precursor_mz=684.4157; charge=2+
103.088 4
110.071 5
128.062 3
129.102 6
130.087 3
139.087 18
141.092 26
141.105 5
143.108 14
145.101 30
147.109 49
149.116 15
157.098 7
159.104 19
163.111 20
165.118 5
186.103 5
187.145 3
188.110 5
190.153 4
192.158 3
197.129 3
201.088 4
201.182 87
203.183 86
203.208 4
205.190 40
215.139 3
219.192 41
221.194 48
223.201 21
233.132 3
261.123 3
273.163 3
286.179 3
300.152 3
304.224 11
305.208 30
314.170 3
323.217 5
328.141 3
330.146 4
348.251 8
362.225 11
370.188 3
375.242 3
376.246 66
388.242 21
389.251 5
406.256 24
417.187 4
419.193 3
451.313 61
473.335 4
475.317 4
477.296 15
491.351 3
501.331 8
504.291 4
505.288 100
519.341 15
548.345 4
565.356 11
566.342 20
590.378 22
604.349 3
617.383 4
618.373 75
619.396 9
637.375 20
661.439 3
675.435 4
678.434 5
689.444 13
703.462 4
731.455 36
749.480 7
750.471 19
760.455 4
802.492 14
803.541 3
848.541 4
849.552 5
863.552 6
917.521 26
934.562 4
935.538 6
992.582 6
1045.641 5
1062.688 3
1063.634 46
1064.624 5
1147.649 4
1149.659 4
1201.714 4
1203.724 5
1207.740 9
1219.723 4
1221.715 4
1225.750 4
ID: (+304.21)-AEIIADK(+304.21)
Match confidence: 99%
Monoisotopic mass: 1366.8281 Da | Mass error: -8.2 ppm | Share of listed intensity explained: 37% | Cleavages seen: 6 of 6 | From protein: Heterogeneous nuclear ribonucleoprotein A0 (HNRNPA0, A0A452DNL2) | Residues: 127-133 | Taxon: Capra hircus
Fragment ions: 300.15 int. IAD, 305.21 whole tag, 348.25 a1, 376.25 b1, 451.31 y1, 477.30 a2, 505.29 b2, 566.34 y2, 590.38 a3, 618.37 b3, 637.38 y3, 703.46 a4, 731.46 b4, 750.47 y4, 802.49 b5, 863.55 y5, 917.52 b6, 992.58 y6

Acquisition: This one is from Capra hircus. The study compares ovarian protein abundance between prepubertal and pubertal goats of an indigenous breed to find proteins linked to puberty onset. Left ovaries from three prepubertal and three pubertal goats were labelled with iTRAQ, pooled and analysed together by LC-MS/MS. enzyme=trypsin. Note that the instrument was Q Exactive HF.